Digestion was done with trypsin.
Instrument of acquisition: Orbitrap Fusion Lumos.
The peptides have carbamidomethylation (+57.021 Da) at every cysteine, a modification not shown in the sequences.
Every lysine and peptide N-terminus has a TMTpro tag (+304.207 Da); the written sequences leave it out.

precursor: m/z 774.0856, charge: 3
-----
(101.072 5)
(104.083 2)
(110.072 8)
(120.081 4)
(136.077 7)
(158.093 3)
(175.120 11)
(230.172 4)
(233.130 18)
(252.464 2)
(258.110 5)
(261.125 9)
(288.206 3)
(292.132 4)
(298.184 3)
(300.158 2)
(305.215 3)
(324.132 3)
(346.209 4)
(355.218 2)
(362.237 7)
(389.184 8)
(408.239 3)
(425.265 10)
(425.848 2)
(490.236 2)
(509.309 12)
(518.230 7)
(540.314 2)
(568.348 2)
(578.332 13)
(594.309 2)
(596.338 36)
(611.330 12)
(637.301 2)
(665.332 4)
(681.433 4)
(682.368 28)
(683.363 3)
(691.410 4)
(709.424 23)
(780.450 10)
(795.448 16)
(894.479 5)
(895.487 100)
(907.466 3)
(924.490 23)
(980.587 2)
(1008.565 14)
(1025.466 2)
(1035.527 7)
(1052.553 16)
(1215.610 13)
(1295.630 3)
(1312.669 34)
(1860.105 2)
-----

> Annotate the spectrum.
175.120: y1; 288.206: y2; 425.265: y3; 611.330: y5; 682.368: y6; 795.448: y7; 924.490: y8; 1052.553: y9; 1215.610: y10; 1312.669: y11; 362.237: b1; 509.309: b2; 596.338: b3; 709.424: b4; 780.450: b5; 895.487: b6; 1008.565: b7; 158.093: y1-NH3; 408.239: y3-NH3; 594.309: y5-NH3; 665.332: y6-NH3; 907.466: y8-NH3; 1035.527: y9-NH3; 1295.630: y11-NH3; 578.332: b3-H2O; 691.410: b4-H2O; 568.348: a3; 681.433: a4; 233.130: int. PY-CO; 258.110: int. QE; 261.125: int. PY; 292.132: int. YQ; 300.158: int. LAD; 324.132: int. GEH; 389.184: int. PYQ; 518.230: int. PYQE; 101.072: imm. Q; 110.072: imm. H; 120.081: imm. F; 136.077: imm. Y; 305.215: intact tag

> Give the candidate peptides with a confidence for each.
* GFSLADIPYQEIAGEHLR, 0.99

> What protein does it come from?
Glypican-6 (Gpc6, Q9R087), residues 41 to 58.

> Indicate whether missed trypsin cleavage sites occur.
No site was missed.